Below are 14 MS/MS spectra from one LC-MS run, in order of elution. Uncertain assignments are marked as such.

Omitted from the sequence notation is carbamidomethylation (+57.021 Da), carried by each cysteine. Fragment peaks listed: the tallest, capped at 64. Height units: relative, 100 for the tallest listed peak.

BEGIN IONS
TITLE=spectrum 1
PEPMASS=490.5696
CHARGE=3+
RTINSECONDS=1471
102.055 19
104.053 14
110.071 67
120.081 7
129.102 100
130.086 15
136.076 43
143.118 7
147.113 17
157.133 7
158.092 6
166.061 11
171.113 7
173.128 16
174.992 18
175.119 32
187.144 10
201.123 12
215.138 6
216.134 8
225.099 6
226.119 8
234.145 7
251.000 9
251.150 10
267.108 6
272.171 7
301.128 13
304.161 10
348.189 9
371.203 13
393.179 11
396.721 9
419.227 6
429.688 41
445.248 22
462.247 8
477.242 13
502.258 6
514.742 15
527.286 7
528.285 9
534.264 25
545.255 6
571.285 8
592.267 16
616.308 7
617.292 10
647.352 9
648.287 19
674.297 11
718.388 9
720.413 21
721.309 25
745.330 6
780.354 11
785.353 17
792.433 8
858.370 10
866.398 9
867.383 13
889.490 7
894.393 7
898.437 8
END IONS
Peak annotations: none
Ranked matches: no peptide assigned

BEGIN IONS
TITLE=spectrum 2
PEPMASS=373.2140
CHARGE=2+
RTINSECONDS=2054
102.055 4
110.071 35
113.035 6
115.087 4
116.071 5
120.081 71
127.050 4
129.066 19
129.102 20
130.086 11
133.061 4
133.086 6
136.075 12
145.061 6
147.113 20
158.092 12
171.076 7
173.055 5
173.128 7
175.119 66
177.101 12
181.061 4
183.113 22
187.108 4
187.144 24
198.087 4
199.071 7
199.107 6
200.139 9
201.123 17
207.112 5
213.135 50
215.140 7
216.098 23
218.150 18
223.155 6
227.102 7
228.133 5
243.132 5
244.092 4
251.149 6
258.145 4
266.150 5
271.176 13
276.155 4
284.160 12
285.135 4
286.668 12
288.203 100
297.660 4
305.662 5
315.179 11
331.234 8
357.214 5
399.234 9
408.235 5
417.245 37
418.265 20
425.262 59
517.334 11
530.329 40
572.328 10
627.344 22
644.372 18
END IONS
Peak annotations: 288.203 y2; 175.119 y1; 530.329 y4; 417.245 y3; 216.098 b3; 129.066 b2; 271.176 y2-NH3; 158.092 y1-NH3; 399.234 y3-H2O; 102.055 Imm-E; 258.145 internal-GSL; 198.087 b3-H2O
Ranked matches:
  AGSLELR (40%)
  GGTLELR (30%)
The evidence is split between these peptides.

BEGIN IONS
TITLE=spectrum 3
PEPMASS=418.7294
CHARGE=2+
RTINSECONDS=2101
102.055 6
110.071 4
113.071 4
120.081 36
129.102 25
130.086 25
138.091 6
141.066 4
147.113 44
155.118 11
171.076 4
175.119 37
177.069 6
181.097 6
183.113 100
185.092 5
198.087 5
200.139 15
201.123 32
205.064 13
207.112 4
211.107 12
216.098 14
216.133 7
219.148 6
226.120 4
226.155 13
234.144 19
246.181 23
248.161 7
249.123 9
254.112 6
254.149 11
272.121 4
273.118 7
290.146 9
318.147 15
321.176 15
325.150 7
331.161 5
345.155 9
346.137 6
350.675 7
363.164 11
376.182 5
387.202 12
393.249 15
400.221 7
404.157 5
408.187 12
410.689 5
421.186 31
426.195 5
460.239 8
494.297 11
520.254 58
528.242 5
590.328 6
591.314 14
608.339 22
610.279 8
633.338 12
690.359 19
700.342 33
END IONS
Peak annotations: 147.113 y1; 120.081 Imm-F; 201.123 a2; 129.102 y1-H2O; 130.086 y1-NH3; 246.181 y2; 608.339 y5; 393.249 y3; 591.314 y5-NH3; 211.107 b2-H2O; 363.164 internal-NTF; 494.297 y4; 345.155 internal-NTF-H2O; 325.150 b3-H2O; 590.328 y5-H2O; 102.055 a1; 426.195 b4-H2O
Ranked matches:
  EVNTFVK (95%)
Mods: none; Protein's organism: Homo sapiens
Further peaks fit a co-eluting peptide: M[+15.9949]GLVMDR (2+), giving 175.119 y1; 205.064 b2; 290.146 y2; 318.147 b3; 421.186 y3; 520.254 y4; 633.338 y5; 690.359 y6

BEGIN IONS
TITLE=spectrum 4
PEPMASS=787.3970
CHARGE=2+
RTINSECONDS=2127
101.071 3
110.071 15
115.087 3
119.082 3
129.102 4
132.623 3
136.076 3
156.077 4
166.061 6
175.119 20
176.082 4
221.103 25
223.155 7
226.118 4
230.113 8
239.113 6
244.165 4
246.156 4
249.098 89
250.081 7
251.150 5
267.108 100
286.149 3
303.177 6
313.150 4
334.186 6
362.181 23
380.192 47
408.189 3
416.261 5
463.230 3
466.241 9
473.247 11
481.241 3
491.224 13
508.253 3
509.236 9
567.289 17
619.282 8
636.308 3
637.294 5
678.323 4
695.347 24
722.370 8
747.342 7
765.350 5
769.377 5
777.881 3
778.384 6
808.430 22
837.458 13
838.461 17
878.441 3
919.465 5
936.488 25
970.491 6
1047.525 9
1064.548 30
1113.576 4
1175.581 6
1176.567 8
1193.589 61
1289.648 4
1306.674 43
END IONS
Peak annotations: none
Ranked matches: unassigned

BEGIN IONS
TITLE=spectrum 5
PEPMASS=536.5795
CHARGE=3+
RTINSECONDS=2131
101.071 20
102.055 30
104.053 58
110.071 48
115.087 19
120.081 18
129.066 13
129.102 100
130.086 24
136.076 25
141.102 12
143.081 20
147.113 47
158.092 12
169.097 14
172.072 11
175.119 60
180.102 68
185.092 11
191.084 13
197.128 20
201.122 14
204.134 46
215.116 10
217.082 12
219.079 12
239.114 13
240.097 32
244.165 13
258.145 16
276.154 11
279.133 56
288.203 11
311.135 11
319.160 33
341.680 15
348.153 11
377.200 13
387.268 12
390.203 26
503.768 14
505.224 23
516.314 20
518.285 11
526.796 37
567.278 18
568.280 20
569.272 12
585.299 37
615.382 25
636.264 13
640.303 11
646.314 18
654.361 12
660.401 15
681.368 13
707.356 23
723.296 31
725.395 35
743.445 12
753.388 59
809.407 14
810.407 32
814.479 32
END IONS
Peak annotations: none
Ranked matches: unassigned
A peptide near this m/z would explain some peaks: QQAQVEVIR (2+), giving 175.119 y1; 288.203 y2; 387.268 y3; 516.314 y4; 615.382 y5; 743.445 y6; 814.479 y7

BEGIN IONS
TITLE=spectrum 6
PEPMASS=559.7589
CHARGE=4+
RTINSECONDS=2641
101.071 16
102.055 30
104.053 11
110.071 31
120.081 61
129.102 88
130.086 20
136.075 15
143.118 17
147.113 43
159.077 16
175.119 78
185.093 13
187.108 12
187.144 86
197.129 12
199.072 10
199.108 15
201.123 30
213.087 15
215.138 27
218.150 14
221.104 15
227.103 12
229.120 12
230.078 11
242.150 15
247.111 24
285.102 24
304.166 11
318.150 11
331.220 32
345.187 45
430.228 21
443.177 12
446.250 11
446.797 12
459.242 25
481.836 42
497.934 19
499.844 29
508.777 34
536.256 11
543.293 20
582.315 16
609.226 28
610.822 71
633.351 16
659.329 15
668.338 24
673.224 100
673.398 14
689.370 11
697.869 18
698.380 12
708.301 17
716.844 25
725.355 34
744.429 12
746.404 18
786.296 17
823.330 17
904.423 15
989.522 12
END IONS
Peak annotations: none
Ranked matches: unassigned

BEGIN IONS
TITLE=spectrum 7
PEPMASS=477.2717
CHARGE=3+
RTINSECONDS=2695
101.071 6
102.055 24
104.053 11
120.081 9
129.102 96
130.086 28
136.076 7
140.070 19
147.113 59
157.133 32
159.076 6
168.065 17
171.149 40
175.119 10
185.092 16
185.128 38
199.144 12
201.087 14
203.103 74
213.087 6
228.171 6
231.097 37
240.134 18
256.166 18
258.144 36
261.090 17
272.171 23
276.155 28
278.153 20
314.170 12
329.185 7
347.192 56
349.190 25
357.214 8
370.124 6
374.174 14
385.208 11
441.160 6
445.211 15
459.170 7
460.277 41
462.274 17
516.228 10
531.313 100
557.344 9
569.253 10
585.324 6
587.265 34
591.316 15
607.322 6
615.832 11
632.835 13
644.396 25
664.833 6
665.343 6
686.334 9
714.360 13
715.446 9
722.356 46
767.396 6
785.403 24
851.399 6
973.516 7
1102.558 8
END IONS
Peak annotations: none
Ranked matches: unknown
A peptide near this m/z would explain some peaks: TEMEIAMK (2+), giving 147.113 y1; 231.097 b2; 278.153 y2; 349.190 y3; 462.274 y4; 591.316 y5; 722.356 y6; 851.399 y7

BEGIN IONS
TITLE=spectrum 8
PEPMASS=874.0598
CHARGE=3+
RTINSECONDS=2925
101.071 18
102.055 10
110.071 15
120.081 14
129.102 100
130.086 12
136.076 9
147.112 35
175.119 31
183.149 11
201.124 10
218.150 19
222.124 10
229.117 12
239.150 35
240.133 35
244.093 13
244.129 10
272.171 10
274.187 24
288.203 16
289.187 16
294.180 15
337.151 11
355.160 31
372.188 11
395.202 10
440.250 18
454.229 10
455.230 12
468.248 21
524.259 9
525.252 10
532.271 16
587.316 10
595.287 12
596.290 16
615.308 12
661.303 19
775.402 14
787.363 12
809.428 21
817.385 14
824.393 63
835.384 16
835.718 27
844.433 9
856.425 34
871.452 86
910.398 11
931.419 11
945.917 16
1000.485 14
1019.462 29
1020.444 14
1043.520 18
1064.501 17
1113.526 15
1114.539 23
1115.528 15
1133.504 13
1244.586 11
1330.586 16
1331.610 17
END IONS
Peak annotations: none
Ranked matches: not identified

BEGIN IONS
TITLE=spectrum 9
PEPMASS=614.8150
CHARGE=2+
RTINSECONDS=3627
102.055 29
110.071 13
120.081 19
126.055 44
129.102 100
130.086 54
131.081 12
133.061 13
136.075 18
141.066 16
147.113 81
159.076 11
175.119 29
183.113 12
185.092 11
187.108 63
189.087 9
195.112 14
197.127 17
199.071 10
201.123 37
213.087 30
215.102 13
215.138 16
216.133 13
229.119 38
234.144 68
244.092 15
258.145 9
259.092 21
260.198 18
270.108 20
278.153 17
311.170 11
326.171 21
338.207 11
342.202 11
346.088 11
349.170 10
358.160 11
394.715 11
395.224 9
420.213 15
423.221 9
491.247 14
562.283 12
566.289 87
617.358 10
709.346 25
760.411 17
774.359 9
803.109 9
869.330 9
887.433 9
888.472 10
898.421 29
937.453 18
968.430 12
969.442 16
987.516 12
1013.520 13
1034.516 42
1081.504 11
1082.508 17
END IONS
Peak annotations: none
Ranked matches: none found

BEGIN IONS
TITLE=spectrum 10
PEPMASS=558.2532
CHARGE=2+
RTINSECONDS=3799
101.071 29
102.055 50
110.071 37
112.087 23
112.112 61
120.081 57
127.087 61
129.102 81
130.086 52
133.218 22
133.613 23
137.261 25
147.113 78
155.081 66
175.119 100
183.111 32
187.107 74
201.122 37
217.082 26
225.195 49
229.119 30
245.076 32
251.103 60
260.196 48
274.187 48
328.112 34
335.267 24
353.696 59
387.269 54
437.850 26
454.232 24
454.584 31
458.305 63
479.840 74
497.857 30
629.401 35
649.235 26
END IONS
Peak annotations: none
Ranked matches: not identified

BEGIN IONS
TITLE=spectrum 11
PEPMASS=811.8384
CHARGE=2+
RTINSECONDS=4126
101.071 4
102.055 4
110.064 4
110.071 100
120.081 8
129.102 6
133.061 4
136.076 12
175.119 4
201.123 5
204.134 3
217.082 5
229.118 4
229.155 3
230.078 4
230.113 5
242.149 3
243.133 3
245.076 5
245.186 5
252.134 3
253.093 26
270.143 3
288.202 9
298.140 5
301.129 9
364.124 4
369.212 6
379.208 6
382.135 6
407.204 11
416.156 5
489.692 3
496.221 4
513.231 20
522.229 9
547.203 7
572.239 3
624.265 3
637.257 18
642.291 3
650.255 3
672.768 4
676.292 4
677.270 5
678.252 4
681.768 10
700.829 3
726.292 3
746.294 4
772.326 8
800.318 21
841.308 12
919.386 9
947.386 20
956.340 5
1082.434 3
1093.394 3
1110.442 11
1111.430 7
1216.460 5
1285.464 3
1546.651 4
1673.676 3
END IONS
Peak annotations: none
Ranked matches: unassigned

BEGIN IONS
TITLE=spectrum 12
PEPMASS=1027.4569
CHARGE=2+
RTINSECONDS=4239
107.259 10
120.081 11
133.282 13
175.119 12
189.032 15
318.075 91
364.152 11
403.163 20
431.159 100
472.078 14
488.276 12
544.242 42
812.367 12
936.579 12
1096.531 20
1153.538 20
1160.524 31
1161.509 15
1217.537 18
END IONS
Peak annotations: none
Ranked matches: no confident match

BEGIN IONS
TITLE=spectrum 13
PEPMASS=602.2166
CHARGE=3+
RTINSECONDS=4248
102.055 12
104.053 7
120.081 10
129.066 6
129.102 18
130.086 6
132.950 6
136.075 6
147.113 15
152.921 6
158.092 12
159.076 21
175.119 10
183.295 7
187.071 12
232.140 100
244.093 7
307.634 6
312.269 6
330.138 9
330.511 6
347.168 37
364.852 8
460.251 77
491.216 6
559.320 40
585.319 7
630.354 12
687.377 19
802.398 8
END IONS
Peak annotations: none
Ranked matches: not identified

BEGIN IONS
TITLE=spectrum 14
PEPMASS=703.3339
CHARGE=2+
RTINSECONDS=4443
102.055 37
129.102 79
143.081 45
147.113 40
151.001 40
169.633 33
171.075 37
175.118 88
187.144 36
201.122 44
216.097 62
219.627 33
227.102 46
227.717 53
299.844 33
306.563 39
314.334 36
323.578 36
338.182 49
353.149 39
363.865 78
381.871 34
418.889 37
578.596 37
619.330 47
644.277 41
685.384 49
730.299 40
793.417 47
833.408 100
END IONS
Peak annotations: none
Ranked matches: no peptide assigned

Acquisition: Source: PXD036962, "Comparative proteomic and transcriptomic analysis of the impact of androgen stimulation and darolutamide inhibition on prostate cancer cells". Sampled organism(s): Homo sapiens. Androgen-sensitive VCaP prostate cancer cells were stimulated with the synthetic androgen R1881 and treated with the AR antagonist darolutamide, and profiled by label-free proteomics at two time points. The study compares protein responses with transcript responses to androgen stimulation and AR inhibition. The sample: strain: VCaP; material: prostate cancer cell line. Proteolysis: trypsin. Instrument: Q Exactive Plus; fragmentation: HCD.